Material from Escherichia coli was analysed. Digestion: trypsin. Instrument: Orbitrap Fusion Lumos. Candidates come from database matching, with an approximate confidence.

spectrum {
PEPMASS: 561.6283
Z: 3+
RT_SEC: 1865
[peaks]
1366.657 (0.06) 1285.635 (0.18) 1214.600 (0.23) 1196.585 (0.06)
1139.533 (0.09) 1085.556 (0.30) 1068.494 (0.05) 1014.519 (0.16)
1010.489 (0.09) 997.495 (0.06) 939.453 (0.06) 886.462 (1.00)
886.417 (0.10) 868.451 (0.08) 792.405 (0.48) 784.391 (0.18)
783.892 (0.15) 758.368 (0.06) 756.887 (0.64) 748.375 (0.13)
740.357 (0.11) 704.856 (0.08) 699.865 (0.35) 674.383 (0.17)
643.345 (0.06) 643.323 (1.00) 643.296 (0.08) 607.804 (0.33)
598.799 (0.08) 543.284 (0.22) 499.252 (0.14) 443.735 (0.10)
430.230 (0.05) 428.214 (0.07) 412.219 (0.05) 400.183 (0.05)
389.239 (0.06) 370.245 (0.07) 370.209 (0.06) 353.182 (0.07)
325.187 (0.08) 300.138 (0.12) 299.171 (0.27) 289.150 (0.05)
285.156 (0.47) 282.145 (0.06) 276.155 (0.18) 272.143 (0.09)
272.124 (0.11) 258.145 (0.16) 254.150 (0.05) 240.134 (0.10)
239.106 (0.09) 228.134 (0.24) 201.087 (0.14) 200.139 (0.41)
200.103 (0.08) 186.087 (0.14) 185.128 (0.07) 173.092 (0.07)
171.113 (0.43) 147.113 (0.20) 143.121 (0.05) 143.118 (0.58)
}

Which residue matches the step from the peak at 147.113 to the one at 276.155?
It works out to 129.042, which fits glutamate (E) (residue mass 129.043).

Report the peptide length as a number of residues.
15 residues in total.

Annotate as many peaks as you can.
143.118 a2, 147.113 y1, 171.113 b2, 173.092 internal AE-CO, 185.128 internal LA, 186.087 internal AN, 200.103 internal AQ, 200.139 internal NL-CO, 201.087 internal AE, 228.134 internal NL, 258.145 y2-H2O, 272.124 internal AEA, 276.155 y2, 285.156 b3, 299.171 internal ANL, 370.209 internal ANLA, 389.239 y3, 400.183 internal AEAQ, 428.214 internal NLAE, 443.735 y7^2+, 499.252 y8-NH3^2+, 543.284 y9^2+, 598.799 y10-H2O^2+, 607.804 y10^2+, 643.323 y11^2+, 674.383 y5, 699.865 y12^2+, 740.357 internal PDREIE, 748.375 y13-NH3^2+, 756.887 y13^2+, 783.892 y14-NH3^2+, 784.391 y14-NH3^2+ isotope, 792.405 y14^2+, 868.451 y7-H2O, 886.462 y7, 997.495 y8-NH3, 1014.519 y8, 1085.556 y9, 1196.585 y10-H2O, 1214.600 y10, 1285.635 y11

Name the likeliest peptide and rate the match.
VANLAEAQPDREIEK, 0.99

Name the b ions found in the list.
b2 and b3.

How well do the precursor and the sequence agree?
From the calculated m/z, 561.6284, an error of -0.3 ppm follows.